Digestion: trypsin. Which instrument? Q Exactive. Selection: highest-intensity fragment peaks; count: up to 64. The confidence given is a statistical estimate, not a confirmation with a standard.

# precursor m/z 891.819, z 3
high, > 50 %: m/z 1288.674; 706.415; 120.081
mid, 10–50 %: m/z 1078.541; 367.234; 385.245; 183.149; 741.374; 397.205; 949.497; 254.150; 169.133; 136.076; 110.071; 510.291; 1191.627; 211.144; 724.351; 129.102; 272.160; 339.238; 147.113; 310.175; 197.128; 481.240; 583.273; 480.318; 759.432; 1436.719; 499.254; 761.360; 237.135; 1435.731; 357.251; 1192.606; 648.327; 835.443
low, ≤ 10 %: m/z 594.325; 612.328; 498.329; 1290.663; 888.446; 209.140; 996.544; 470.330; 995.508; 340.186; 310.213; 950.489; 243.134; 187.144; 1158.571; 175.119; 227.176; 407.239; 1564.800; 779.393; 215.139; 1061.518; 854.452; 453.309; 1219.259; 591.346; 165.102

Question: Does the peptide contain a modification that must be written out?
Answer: The answer is no.

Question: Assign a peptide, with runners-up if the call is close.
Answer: LGTIIPVSNTIEFPLENEPVLSYK - confident

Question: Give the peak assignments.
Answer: y11 1288.674; y6 706.415; imm. F 120.081; y9 1078.541; b4-H2O 367.234; b4 385.245; int(IP-CO) 183.149; y3 397.205; y8 949.497; b3-H2O 254.150; int(PV-CO) 169.133; imm. Y 136.076; y4 510.291; y10 1191.627; int(IP) 211.144; y1-H2O 129.102; b3 272.160; y1 147.113; y2 310.175; int(PV) 197.128; int(PLENE) 583.273; b5-H2O 480.318; int(PVSNT) 499.254; y12 1435.731; a4 357.251; b5 498.329; a5 470.330; int(PLE) 340.186; int(IPV) 310.213; int(IE) 243.134; int(TI-CO) 187.144; int(II) 227.176; y13 1564.800; int(TI) 215.139; y9-NH3 1061.518; y5-H2O 591.346

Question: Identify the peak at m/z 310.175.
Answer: The ion at m/z 310.175 is y2, corresponding to the last 2 residues (YK), charge 1+.

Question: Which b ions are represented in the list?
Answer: b3, b4 and b5.